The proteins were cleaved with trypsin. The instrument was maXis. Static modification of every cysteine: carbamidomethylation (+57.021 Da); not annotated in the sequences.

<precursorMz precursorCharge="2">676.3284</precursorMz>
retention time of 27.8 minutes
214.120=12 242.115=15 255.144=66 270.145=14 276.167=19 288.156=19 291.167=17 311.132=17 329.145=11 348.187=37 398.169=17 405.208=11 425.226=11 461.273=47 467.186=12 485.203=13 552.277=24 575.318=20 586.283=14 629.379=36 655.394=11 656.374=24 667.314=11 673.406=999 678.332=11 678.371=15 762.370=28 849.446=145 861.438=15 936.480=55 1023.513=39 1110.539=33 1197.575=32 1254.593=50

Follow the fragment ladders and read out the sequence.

Neutral mass 1350.642 Da (precursor m/z 676.3284, 2+).

From a start of water plus a proton (19.018), the y ions read from the C-terminal end:
y2 276.167: +257.149 = perhaps E + K, or R + T (order unknown)
y3 405.208: +129.041 = E
y4 552.277: +147.069 = F
y? 849.446: +297.169 = an unread stretch
y? 936.480: +87.034 = S
y? 1023.513: +87.033 = S
y? 1110.539: +87.026 = S
y? 1197.575: +87.036 = S
y? 1254.593: +57.018 = G
Mass difference, last y ion to MH+: 97.06 = P

Series: b; read from: N-terminus; start: a proton (1.007):
b? 242.115: +241.108 = an unread stretch
b? 329.145: +87.030 = S

Sequence with mass gaps: PGSSSS<297.169>FE<257.149>.

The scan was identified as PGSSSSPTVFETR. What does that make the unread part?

297.169: PTV, 297.169 by calculation
257.149: TR, 257.149 by calculation
Peptide mass: 1350.642 Da (calculated).

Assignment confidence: 99%
Explained peaks: 214.120 is a3, 242.115 is b3, 276.167 is y2, 311.132 is b4-H2O, 329.145 is b4, 398.169 is b5-H2O, 405.208 is y3, 425.226 is y7^2+, 485.203 is b6-H2O, 552.277 is y4, 667.314 is parent-H2O^2+, 849.446 is y7, 936.480 is y8, 1023.513 is y9, 1110.539 is y10, 1197.575 is y11, 1254.593 is y12